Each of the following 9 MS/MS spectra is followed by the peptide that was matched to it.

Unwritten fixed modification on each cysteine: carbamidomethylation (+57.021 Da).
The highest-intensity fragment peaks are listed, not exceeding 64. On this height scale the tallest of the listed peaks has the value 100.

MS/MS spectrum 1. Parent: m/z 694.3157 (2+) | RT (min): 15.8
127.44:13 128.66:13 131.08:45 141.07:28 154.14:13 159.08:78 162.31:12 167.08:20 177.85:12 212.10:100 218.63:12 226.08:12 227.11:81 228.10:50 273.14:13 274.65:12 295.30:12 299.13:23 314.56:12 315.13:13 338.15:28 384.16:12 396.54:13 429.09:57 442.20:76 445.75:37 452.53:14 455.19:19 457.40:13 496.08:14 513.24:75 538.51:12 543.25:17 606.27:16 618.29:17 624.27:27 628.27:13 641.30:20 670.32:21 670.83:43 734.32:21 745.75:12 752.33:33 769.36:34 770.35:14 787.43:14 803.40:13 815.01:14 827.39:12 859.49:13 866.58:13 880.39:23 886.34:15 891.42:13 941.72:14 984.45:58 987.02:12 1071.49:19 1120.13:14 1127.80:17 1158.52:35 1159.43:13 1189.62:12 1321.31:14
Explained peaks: a2 at 131.08, b2-H2O at 141.07, b2 at 159.08, b3-H2O at 212.10, y2 at 227.11, b4-H2O at 299.13, y3-NH3 at 338.15, y4 at 442.20, y5 at 513.24, y12-H2O++ at 606.27, y6-NH3 at 624.27, y6 at 641.30, y7-NH3 at 752.33, y7 at 769.36, y8-NH3 at 880.39, y9 at 984.45, y10 at 1071.49, y11 at 1158.52
Leading candidate: ASASSSQQQASQHA
Certainty: very strong
Monoisotopic mass: 1386.6124 Da
Error: +3.2 ppm
Intensity explained: 51%
Bonds covered: 9 of 13
Source protein: Myomesin-1 (MYOM1, P52179)
Order not fixed by the main ion series: A1-S2, S6-Q7, S11-Q12, H13-A14

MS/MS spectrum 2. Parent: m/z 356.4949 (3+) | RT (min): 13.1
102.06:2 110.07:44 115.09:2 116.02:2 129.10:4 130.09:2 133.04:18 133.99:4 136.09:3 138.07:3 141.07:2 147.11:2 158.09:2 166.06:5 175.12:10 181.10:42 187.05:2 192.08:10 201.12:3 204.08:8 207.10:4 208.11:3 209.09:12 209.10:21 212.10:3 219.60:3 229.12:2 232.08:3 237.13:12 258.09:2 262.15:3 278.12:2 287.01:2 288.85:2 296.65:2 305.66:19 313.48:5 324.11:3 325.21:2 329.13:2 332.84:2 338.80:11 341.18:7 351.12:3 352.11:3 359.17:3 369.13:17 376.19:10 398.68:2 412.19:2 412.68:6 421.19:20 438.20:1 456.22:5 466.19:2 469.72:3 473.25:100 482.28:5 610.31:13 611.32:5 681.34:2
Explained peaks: a1 at 102.06, immonium H at 110.07, immonium C(cam) at 133.04, y1-NH3 at 158.09, y1 at 175.12, internal-CA-CO at 204.08, b2-H2O at 209.09, internal-AH at 209.10, internal-PN at 212.10, internal-CA at 232.08, y4++ at 237.13, internal-PC at 258.09, y2 at 262.15, y5-H2O++ at 296.65, y5++ at 305.66, y8+++ at 313.48, internal-PCA at 329.13, y6++ at 341.18, y3-NH3 at 359.17, y3 at 376.19, y7-H2O++ at 412.19, y7-NH3++ at 412.68, y7++ at 421.19, y4-NH3 at 456.22, internal-PCAH at 466.19, y8++ at 469.72, y4 at 473.25, y5 at 610.31, y6 at 681.34
Leading candidate: EPCAHPNSR
Certainty: very strong
Monoisotopic mass: 1066.4614 Da
Error: +1.4 ppm
Intensity explained: 69%
Bonds covered: 8 of 8
Order not fixed by the main ion series: none

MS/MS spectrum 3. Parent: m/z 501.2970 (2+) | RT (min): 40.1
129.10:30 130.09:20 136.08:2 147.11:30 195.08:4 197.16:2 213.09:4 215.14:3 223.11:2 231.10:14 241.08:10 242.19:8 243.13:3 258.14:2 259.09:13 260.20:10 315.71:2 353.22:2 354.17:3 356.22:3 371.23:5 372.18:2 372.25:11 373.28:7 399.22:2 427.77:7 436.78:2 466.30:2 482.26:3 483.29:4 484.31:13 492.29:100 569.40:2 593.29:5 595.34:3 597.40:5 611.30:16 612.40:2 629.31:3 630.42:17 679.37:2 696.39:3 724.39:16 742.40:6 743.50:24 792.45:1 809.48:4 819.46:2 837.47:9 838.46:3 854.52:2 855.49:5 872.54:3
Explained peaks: y1-H2O at 129.10, y1-NH3 at 130.09, y1 at 147.11, internal-EL-CO at 215.14, a2 at 231.10, b2-H2O at 241.08, y2-H2O at 242.19, internal-EL at 243.13, internal-KE at 258.14, b2 at 259.09, y2 at 260.20, y5++ at 315.71, internal-ELK-H2O at 353.22, b3-H2O at 354.17, internal-ELL at 356.22, internal-ELK at 371.23, b3 at 372.18, y6++ at 372.25, y3 at 373.28, y7-H2O++ at 427.77, y7++ at 436.78, b4-H2O at 482.26, y4-H2O at 484.31, p-H2O++ at 492.29, b5-H2O at 611.30, y5-H2O at 612.40, b5 at 629.31, y5 at 630.42, b6-H2O at 724.39, b6 at 742.40, y6 at 743.50, b7-H2O at 837.47, b7 at 855.49, y7 at 872.54
Leading candidate: EELKELLK
Certainty: strong
Could also be: EEIKELLK (very weak)
Monoisotopic mass: 1000.5805 Da
Error: -1.0 ppm
Intensity explained: 88%
Bonds covered: 6 of 7
Order not fixed by the main ion series: K4-E5

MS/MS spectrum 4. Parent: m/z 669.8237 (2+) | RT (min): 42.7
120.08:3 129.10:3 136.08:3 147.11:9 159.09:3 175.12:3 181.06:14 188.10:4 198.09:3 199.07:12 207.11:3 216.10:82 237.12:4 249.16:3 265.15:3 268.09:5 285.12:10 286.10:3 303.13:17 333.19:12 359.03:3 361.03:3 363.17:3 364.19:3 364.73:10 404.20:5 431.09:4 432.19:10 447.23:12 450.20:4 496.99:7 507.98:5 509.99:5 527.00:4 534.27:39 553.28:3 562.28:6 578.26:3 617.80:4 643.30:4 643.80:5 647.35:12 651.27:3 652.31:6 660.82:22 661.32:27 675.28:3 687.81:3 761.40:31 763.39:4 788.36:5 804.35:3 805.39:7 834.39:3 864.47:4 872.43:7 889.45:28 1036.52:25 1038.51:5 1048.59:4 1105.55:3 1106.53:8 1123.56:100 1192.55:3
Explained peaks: immonium F at 120.08, y1-H2O at 129.10, y1 at 147.11, immonium W at 159.09, a2 at 188.10, b2-H2O at 198.09, b2-NH3 at 199.07, b2 at 216.10, b3-H2O at 285.12, b3-NH3 at 286.10, b3 at 303.13, y2 at 333.19, internal-QSF at 363.17, b4-H2O at 432.19, y3 at 447.23, b4 at 450.20, y4 at 534.27, y9-H2O++ at 553.28, y9++ at 562.28, b5 at 578.26, y5 at 647.35, p-H2O++ at 660.82, p-NH3++ at 661.32, b6-NH3 at 675.28, y6 at 761.40, b7-NH3 at 788.36, b7 at 805.39, y7-NH3 at 872.43, y7 at 889.45, y8 at 1036.52, y9-H2O at 1105.55, y9-NH3 at 1106.53, y9 at 1123.56, b10 at 1192.55
Leading candidate: SQSFQNLSNWK
Certainty: very strong
Monoisotopic mass: 1337.6364 Da
Error: -2.7 ppm
Intensity explained: 79%
Bonds covered: 9 of 10
Source protein: Ras-related protein Rab-9A (RAB9A, P51151)
Order not fixed by the main ion series: S1-Q2

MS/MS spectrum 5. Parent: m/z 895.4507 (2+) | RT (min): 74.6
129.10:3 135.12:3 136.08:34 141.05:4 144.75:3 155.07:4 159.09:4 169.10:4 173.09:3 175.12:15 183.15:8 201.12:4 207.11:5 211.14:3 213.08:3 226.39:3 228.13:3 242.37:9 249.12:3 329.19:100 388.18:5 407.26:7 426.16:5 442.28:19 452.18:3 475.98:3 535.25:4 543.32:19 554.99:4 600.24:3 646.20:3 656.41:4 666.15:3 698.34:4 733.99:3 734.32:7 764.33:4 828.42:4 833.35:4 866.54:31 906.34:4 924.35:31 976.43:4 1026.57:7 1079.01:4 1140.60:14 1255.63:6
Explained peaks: immonium Y at 136.08, y1 at 175.12, internal-PL-CO at 183.15, b2-H2O at 207.11, internal-PL at 211.14, y3 at 329.19, b3 at 388.18, internal-YFD at 426.16, y4 at 442.28, b4 at 535.25, y5 at 543.32, y6 at 656.41, b6 at 764.33, y8 at 866.54, b7-H2O at 906.34, b7 at 924.35, y9 at 1026.57, y10 at 1140.60, y11 at 1255.63
Leading candidate: [Gln->pyro-Glu]-QIYFDNCPLLTIPGR
Certainty: very strong
Monoisotopic mass: 1788.8869 Da
Error: -0.0 ppm
Intensity explained: 74%
Bonds covered: 10 of 14
Source protein: ATP-dependent RNA helicase DHX15 (DHX15, O43143)
Order not fixed by the main ion series: Q1-Y3, P8-L9, P13-G14

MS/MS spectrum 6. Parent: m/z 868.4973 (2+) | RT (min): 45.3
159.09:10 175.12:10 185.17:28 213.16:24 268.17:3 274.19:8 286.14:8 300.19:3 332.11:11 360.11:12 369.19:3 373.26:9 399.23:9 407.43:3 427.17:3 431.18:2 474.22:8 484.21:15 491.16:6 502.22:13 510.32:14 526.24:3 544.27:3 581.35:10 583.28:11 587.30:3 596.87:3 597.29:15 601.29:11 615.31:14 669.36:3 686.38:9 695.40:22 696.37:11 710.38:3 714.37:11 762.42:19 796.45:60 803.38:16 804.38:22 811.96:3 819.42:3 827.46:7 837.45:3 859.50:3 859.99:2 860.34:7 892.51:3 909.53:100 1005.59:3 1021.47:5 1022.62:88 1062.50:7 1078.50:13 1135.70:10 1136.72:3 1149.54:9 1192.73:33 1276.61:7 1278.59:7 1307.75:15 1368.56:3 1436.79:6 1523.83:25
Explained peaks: y1 at 175.12, a2 at 185.17, b2 at 213.16, y2 at 274.19, internal-DGL at 286.14, b3 at 300.19, internal-SED at 332.11, y3 at 373.26, internal-DGLI at 399.23, internal-VSED at 431.18, y4 at 510.32, b5 at 544.27, y5 at 581.35, b6-H2O at 583.28, y11++ at 596.87, b6 at 601.29, a7 at 686.38, y6 at 695.40, b7-H2O at 696.37, y13-NH3++ at 710.38, b7 at 714.37, y14++ at 762.42, y7 at 796.45, y15++ at 811.96, b8 at 827.46, p-H2O++ at 859.50, p-NH3++ at 859.99, y8-NH3 at 892.51, y8 at 909.53, y9-NH3 at 1005.59, y9 at 1022.62, y10 at 1135.70, y11 at 1192.73, y12 at 1307.75, y13 at 1436.79, y14 at 1523.83
Leading candidate: IVSEDGLIITNAHVVR
Certainty: very strong
Monoisotopic mass: 1734.9628 Da
Error: +9.9 ppm
Intensity explained: 73%
Bonds covered: 15 of 15
Source protein: Serine protease HTRA4 (HTRA4, P83105)
Order not fixed by the main ion series: none

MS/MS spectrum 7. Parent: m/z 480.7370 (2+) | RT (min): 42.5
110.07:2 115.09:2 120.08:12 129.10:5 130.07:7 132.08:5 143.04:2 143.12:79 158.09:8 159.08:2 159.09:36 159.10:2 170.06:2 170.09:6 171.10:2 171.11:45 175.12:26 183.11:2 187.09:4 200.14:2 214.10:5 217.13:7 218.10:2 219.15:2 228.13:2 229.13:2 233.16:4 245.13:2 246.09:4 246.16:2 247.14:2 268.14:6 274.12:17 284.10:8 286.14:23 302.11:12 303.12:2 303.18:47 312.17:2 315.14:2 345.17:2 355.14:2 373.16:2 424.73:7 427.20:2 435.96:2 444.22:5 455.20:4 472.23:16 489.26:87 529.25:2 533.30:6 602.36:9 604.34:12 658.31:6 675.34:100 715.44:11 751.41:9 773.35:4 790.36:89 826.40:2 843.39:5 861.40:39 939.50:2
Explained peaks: a2 at 143.12, y1-NH3 at 158.09, immonium W at 159.09, b2 at 171.11, y1 at 175.12, y2-NH3 at 229.13, y2 at 246.16, internal-DW-CO at 274.12, b3 at 286.14, internal-DW at 302.11, y3 at 303.18, internal-WGA at 315.14, y4 at 489.26, y5-NH3 at 658.31, y5 at 675.34, y6 at 790.36, y7-H2O at 843.39, y7 at 861.40
Leading candidate: VADWWGAR
Certainty: very strong
Monoisotopic mass: 959.4613 Da
Error: -2.0 ppm
Intensity explained: 76%
Bonds covered: 7 of 7
Source protein: F-box only protein 17 (FBXO17, Q96EF6)
Order not fixed by the main ion series: none

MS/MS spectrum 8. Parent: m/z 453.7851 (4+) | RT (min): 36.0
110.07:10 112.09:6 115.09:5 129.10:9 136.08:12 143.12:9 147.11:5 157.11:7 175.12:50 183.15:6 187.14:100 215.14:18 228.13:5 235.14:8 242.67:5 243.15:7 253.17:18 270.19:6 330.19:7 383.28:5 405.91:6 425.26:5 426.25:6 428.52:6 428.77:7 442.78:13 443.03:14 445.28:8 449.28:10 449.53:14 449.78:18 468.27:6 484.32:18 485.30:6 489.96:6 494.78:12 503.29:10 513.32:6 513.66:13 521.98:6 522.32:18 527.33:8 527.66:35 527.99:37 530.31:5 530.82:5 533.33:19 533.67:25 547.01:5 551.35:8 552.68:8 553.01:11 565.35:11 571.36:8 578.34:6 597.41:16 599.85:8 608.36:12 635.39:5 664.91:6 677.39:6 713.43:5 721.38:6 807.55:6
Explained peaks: immonium H at 110.07, immonium R-NH3 at 112.09, y1-H2O at 157.11, y1 at 175.12, a2 at 187.14, b2 at 215.14, internal-VQ at 228.13, b4++ at 242.67, y4++ at 243.15, internal-IR at 270.19, internal-LIR at 383.28, y10+++ at 405.91, y7-NH3++ at 426.25, y14++++ at 428.52, y14++++ isotope at 428.77, p-H2O++++ at 449.28, p-NH3++++ at 449.53, p-NH3++++ isotope at 449.78, y4-NH3 at 468.27, b4 at 484.32, y4 at 485.30, y8-NH3++ at 494.78, y8++ at 503.29, y13+++ at 533.33, y13+++ isotope at 533.67, b5 at 597.41, y10-NH3++ at 599.85, y10++ at 608.36, b7 at 807.55
Leading candidate: TLIRIPLHRVQPGRR
Certainty: strong
Monoisotopic mass: 1811.1118 Da
Error: -0.3 ppm
Intensity explained: 55%
Bonds covered: 7 of 14
Source protein: Napsin-A (NAPSA, O96009)
Order not fixed by the main ion series: I3-R4, P6-L7, H8-Q11, P12-R14

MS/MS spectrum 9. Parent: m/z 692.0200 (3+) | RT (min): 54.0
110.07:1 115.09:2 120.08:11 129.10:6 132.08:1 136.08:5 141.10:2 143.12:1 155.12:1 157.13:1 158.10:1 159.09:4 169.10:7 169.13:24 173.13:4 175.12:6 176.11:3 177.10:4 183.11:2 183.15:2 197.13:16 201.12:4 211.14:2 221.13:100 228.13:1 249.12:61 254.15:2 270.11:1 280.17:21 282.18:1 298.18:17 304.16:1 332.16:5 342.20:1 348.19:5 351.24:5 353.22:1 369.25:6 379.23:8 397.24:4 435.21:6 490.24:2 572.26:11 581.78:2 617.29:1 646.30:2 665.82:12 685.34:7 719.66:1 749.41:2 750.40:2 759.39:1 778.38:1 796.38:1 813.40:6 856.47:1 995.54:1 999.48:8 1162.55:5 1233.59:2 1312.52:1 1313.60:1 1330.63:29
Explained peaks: immonium H at 110.07, immonium F at 120.08, immonium Y at 136.08, internal-PA-CO at 141.10, immonium W at 159.09, internal-PA at 169.10, internal-VP-CO at 169.13, internal-VT-CO at 173.13, y1 at 175.12, internal-VT-H2O at 183.11, internal-VP at 197.13, internal-VT at 201.12, a2 at 221.13, b2 at 249.12, internal-PVT-H2O at 280.17, internal-PVT at 298.18, y2 at 304.16, internal-PAY at 332.16, b3 at 348.19, internal-VPVT at 397.24, y3 at 435.21, y4 at 572.26, y8++ at 581.78, y9++ at 617.29, internal-PAYWQ at 646.30, y10++ at 665.82, y5 at 685.34, y6-NH3 at 796.38, y6 at 813.40, y7 at 999.48, y8 at 1162.55, y9 at 1233.59, y10-NH3 at 1313.60, y10 at 1330.63
Leading candidate: TFVPVTVPAYWQIHMER
Certainty: strong
Monoisotopic mass: 2073.0506 Da
Error: -6.0 ppm
Intensity explained: 86%
Bonds covered: 12 of 16
Source protein: Napsin-A (NAPSA, O96009)
Order not fixed by the main ion series: T1-F2, P4-V7

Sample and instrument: The sample was sourced from Homo sapiens. Fragment ions were generated by HCD.